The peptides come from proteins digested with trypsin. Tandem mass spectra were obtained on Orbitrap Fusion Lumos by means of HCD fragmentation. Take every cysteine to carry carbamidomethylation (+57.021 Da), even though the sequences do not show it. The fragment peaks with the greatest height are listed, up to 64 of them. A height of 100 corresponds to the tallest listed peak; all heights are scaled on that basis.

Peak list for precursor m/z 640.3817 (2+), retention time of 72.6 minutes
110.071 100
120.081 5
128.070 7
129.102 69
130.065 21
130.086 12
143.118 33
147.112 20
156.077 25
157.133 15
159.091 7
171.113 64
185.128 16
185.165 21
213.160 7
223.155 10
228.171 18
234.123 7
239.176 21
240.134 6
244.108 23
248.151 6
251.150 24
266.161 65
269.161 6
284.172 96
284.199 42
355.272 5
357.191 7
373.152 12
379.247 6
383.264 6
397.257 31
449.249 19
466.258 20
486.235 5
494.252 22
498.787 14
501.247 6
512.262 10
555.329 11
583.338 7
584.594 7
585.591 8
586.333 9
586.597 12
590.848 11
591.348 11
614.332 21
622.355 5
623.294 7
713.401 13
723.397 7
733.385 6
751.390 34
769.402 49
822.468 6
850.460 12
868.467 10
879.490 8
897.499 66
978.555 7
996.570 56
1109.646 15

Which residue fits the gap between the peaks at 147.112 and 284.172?
The step is 137.060; histidine (H) has residue mass 137.059 and matches it.

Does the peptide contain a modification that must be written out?
No modifications to list.

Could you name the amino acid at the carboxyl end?
Lysine (K)

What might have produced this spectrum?
VAIVKEGWLHK, probability 99%

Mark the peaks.
110.07 is Imm-H, 129.10 is y1-H2O, 130.09 is y1-NH3, 143.12 is a2, 147.11 is y1, 157.13 is AI-CO internal, 159.09 is Imm-W, 171.11 is b2, 185.13 is AI internal, 185.17 is IV-CO internal, 213.16 is IV internal, 223.16 is LH-CO internal, 228.17 is VK internal, 244.11 is GW internal, 251.15 is LH internal, 266.16 is y2-H2O, 284.17 is y2, 284.20 is b3, 355.27 is a4, 357.19 is GWL internal, 373.15 is EGW internal, 379.25 is y3-H2O, 383.26 is b4, 397.26 is y3, 449.25 is y7(2+), 486.24 is EGWL internal, 494.25 is GWLH internal, 498.79 is y8(2+), 501.25 is KEGW internal, 555.33 is y9(2+), 583.34 is y4, 590.85 is y10(2+), 591.35 is y10(2+) M+1, 751.39 is y6-H2O, 769.40 is y6, 879.49 is y7-H2O, 897.50 is y7, 978.56 is y8-H2O, 1109.65 is y9